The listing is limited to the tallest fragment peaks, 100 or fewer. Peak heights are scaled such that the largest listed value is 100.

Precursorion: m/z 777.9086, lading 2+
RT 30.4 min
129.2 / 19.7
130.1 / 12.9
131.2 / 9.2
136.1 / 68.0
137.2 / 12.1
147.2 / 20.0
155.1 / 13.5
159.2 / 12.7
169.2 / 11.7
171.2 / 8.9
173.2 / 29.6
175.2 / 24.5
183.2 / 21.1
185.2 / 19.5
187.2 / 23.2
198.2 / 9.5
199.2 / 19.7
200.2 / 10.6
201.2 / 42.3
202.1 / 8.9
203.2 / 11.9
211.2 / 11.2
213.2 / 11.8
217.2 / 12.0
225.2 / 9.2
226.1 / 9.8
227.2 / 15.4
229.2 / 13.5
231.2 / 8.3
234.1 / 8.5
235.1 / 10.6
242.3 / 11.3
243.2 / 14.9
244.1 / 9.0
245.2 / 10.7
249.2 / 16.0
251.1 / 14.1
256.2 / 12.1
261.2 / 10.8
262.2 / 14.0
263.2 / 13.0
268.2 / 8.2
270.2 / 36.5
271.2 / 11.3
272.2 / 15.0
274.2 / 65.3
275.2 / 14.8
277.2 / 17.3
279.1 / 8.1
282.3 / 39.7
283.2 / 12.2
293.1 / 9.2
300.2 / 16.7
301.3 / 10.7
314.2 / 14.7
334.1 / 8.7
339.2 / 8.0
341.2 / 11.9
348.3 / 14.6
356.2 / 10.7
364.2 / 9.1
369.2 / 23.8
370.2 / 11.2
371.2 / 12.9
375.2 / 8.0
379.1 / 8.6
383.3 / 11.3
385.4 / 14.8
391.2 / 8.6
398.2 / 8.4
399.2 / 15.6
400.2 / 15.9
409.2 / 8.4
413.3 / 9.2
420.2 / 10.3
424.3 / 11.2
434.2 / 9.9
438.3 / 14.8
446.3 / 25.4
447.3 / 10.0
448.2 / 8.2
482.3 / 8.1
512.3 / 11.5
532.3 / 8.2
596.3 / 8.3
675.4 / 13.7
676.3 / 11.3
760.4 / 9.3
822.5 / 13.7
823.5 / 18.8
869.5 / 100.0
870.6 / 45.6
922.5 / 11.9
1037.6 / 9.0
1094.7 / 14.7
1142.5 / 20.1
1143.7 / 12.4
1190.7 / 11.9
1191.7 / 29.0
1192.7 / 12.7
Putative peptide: VSLISSVPGGPDGDVR (90%)
Modifications: none; Chemical formula: C66H111N19O24; Cleavages seen: 7 of 15; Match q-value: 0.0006; Protein match: Mitoguardin (LOC410961, A0A7M7IEX0); Protein positions: 105-120; Taxon: Apis mellifera; Measured neutral mass: 1553.803 Da
Peak labels:
y9 869.5
y2 274.2
y9 isotope 870.6
b3-H2O 282.3
y4 446.3
y1 175.2
b2 187.2
y12 1142.5
b3 300.2
a3 272.2
a4 385.4
b9-H2O 822.5
a2 159.2
y12 isotope 1143.7
y2-H2O 256.2
b2-H2O 169.2
y4 isotope 447.3
b4 413.3
b5-H2O 482.3

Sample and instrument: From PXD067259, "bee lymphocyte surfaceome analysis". The origin of the sample is Apis mellifera. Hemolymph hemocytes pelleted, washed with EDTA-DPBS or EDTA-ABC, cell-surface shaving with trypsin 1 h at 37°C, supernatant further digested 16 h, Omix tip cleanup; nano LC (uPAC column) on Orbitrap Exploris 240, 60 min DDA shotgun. Conditions of this sample: material: hemocytes; extract: cell-surface tryptic shaving peptides. Digestion of the proteins employed trypsin. Acquisition details: instrument Orbitrap Exploris 240, fragmentation HCD. Fragment tolerance: 0.5 m/z.